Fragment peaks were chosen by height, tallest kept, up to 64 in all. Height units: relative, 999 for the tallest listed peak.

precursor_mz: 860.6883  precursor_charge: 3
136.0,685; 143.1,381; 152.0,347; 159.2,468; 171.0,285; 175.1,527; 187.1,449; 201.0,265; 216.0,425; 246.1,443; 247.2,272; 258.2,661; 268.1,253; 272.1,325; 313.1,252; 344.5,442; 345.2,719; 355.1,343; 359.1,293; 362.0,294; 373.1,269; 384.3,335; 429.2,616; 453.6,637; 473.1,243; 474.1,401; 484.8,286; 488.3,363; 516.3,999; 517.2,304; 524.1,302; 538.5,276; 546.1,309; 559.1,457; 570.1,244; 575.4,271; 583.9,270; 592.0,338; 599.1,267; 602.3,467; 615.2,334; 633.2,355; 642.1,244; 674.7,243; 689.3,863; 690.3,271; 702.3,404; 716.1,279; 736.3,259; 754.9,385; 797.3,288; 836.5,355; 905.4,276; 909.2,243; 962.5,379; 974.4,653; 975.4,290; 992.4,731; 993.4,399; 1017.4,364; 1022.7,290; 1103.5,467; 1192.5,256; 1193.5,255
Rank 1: AADSQNSGEGNTSAAESS(ph)FSQEVAR (moderate, 80%); or AADSQNSGEGNTSAAES(ph)SFSQEVAR (very low, 15%)
Taxon: Mus musculus
Fragment matches for the first candidate:
mz,ion
143.1,b2
175.1,y1
246.1,y2
258.2,b3
345.2,y3 or b4
473.1,b5
474.1,y4
570.1,b6-NH3
602.3,y5
689.3,y6
690.3,y6 M+1
836.5,y7
905.4,y8-H3PO4
992.4,y9-H3PO4
993.4,y9-H3PO4 M+1
1192.5,y11-H3PO4

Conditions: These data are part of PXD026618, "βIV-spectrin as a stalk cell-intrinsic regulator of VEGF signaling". The material is from Mus musculus. The sample: material: endothelial cells; extract: phosphopeptide enrichment, TiO2. Measured on Orbitrap Fusion Lumos. MS2 resolution: low (0.5 m/z tolerance).